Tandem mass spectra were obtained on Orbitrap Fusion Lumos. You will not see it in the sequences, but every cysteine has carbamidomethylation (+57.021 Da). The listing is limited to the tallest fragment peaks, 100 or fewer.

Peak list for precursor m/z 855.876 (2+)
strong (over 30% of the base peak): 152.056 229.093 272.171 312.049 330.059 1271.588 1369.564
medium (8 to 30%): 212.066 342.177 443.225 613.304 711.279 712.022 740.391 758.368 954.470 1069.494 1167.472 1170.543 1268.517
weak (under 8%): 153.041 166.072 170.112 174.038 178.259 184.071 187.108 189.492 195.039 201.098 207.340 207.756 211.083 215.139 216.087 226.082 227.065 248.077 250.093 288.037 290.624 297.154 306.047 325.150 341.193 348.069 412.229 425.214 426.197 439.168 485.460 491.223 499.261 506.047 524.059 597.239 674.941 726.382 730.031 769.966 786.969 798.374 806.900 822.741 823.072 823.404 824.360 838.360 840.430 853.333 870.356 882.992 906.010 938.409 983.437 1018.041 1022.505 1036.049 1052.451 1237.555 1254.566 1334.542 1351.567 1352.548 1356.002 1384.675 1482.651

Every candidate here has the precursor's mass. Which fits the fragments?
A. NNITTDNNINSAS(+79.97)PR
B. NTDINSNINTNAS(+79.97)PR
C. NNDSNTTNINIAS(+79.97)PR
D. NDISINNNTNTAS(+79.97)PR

NNITTDNNINSAS(+79.97)PR, candidate A.

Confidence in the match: 0.99
Marked peaks: 229.093 b2+, 1271.588 y12-H3PO4+, 272.171 y2+, 1369.564 y12+, 342.177 b3+, 1170.543 y11-H3PO4+, 1268.517 y11+, 711.279 y6+, 212.066 b2-NH3+, 1167.472 y10+, 1069.494 y10-H3PO4+, 954.470 y9-H3PO4+, 613.304 y6-H3PO4+, 443.225 b4+, 1052.451 y9+, 426.197 b4-NH3+, 325.150 b3-NH3+, 938.409 y8+, 439.168 y3+, 499.261 y5-H3PO4+, 1482.651 y13+, 1254.566 b12-H2O+, 1384.675 y13-H3PO4+, 597.239 y5+, 412.229 y4-H3PO4+, 201.098 a2+, 1352.548 y12-NH3+, 1351.567 y12-H2O+, 824.360 y7+, 726.382 y7-H3PO4+, 840.430 y8-H3PO4+, 425.214 b4-H2O+, 870.356 b8-NH3+, 341.193 y3-H3PO4+, 983.437 b9-NH3+, 215.139 int IT, 211.083 b2-H2O+